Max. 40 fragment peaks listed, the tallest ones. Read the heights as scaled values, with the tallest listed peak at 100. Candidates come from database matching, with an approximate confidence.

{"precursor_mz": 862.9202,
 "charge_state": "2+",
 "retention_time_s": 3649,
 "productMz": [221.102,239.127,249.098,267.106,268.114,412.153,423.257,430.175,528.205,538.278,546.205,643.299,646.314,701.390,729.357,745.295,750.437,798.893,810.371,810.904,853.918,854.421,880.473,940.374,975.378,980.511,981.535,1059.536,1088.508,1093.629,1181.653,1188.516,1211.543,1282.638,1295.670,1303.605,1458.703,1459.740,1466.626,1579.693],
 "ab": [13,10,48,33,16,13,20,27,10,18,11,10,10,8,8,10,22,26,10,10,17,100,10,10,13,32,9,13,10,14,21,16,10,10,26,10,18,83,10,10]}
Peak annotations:
ion	m/z
precursor-NH3^2	854.421
b2-H2O	249.098
b2	267.106
y8	980.511
b3	430.175
y11	1295.670
y6	750.437
y3	423.257
y4	538.278
precursor-H2O^2	853.918
y9	1093.629
b9	1088.508
Peptide: EHYDSLTELVDYLK [very high]
Mods: none
Elemental formula: C78H117N17O27
Monoisotopic mass: 1723.8305 Da
Error: -2.7 ppm
Bond coverage: 8 of 13
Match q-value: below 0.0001
Neutral mass: 1723.826 Da
Order taken from the database: E1-H2, D4-S5, T7-E8, Y12-K14

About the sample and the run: The enzyme used for digestion was trypsin.